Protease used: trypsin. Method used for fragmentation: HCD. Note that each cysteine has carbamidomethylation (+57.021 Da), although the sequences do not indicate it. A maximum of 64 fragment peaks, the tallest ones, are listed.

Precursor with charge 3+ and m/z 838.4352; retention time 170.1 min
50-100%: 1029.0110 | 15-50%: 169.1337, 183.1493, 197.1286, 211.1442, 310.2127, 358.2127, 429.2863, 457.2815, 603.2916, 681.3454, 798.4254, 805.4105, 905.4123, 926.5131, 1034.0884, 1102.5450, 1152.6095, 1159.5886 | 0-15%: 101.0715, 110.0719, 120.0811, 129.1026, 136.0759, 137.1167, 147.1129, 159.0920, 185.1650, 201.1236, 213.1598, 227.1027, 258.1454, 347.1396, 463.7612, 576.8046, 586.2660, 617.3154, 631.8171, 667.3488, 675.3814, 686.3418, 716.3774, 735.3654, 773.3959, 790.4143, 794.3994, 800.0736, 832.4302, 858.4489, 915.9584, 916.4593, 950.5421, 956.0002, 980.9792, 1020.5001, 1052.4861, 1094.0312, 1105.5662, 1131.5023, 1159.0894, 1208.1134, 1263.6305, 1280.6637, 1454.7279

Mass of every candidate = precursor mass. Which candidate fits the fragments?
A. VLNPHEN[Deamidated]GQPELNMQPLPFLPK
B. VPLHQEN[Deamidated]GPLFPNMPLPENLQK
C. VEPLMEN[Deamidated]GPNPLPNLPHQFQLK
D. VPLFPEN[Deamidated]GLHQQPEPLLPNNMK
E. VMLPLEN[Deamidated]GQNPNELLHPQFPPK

Candidate D. How many b and y ions does each candidate match? 3 for A, 7 for B, 1 for C, 22 for D and 3 for E.

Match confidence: almost certain
Ion assignments: y1+ +K (147.1129); y5+ (603.2916); y6+ +L (716.3774); y8+ +PL (926.5131); y8++ (463.7612); y10+ +PE (1152.6095); y10++ (576.8046); y11+ +Q (1280.6637); y13++ +HQ (773.3959); y15++ +GL (858.4489); y16++ +N[Deamidated] (915.9584); y18++ +PE (1029.0110); y19++ +F (1102.5450); y19+++ (735.3654); y20++ +L (1159.0894); y21+++ +P (805.4105); b2+ +VP (197.1286); b3+ +L (310.2127); b4+ +F (457.2815); b10+ (1105.5662); b11++ +Q (617.3154); b12++ +Q (681.3454); b14++ +PE (794.3994); b17++ +PLL (956.0002); y1-H2O+ (129.1026); y5-NH3+ (586.2660); y11-NH3+ (1263.6305); y18-NH3++ (1020.5001); y19-NH3++ (1094.0312); a2+ (169.1337); a4+ (429.2863); precursor-H2O+++ (832.4302); internal-PL-CO (183.1493); internal-PL (211.1442); internal-PE (227.1027); internal-PLF (358.2127); immonium Q (101.0715); immonium H (110.0719); immonium F (120.0811); y16++ isotope (916.4593); y20++ isotope (1159.5886)